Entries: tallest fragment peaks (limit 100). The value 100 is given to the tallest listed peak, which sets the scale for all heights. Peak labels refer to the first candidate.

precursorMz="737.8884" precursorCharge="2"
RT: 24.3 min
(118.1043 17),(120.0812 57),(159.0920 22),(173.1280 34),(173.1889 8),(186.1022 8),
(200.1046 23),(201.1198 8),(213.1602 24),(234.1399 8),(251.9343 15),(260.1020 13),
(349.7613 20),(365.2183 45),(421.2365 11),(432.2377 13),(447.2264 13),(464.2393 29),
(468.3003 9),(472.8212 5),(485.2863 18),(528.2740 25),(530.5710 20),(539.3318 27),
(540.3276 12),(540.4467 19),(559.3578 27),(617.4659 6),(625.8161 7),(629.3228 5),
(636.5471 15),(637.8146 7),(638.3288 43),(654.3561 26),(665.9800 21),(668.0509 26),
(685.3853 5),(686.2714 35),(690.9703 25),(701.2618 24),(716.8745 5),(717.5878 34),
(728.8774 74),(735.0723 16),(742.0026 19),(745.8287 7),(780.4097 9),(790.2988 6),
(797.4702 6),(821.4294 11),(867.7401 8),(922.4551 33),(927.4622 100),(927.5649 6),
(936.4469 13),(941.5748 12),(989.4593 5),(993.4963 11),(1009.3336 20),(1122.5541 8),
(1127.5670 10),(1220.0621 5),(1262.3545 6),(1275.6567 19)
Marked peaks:
imm(F)	120.0812
a2	173.1280
b2	201.1198
APVP internal	365.2183
y8^2	464.2393
y4	468.3003
y5	539.3318
y11-17^2	629.3228
y6	654.3561
precursor-18^2	728.8774
b7	821.4294
y8	927.4622
b8	936.4469
b9-18	989.4593
y10	1127.5670
ID: SIFTVC[+57.0215]LDAPVPR
Conf.: 98%
Mods: carbamidomethylation on C6; Chemical formula: C66H107N17O19S; Explained intensity: 37%; Backbone bonds with an ion: 6 of 12; From protein: Carnitine O-acetyltransferase (CRAT, A0A9L0RUL7); Location: 282-294; Taxon: Equus caballus

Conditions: Source organism: Equus caballus. The sample: material: spermatozoa; method: reversed-phase UHPLC, positive ESI, Q-TOF, auto MS/MS, label-free. Peptides were generated by digestion with trypsin. Fragmentation was carried out by CID.